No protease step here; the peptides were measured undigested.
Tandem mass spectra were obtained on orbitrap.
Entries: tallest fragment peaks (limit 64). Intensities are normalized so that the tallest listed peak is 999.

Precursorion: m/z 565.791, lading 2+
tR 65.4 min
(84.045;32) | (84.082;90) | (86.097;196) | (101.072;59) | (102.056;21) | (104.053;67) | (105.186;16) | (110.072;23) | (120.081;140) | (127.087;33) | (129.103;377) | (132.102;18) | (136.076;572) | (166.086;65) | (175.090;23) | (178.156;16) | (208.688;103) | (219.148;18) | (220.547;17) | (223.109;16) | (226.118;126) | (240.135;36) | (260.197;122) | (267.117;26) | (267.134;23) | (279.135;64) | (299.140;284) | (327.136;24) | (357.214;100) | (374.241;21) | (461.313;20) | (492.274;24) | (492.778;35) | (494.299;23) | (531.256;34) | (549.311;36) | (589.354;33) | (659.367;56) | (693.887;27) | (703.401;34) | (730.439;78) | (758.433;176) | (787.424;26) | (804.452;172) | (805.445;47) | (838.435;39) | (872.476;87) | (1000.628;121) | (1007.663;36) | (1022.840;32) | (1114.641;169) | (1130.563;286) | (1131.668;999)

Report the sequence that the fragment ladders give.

Precursor m/z = 565.791, charge = 2+, neutral mass = 1129.567 Da.

y ions, from the C-terminus, starting at water plus a proton (19.018):
y1 132.102: +113.084 = L/I
y2 260.197: +128.095 = K
y ion 589.354: +329.157 = an unresolved gap
y ion 703.401: +114.047 = N
y ion 804.452: +101.051 = T
Mass difference, last y ion to MH+: 326.12 = perhaps Y + Y

What the steps support is [326.12 Da]TN[329.157 Da]KL; they leave the rest open. Leu and Ile weigh the same, so both are written L.

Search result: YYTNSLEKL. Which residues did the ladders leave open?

YY weighs 326.127, for the gap of 326.12.
SLE weighs 329.159, for the gap of 329.157.
Its calculated mass is 1129.566 Da, and the precursor gives 1129.567.

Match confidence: almost certain
Peak identities: 132.10 y1, 260.20 y2, 589.35 y5, 703.40 y6, 804.45 y7, 327.14 b2, 787.42 y7-NH3, 299.14 a2, 84.05 E-H2O immonium, 84.08 K-NH3 immonium, 86.10 L/I immonium, 102.06 E immonium, 136.08 Y immonium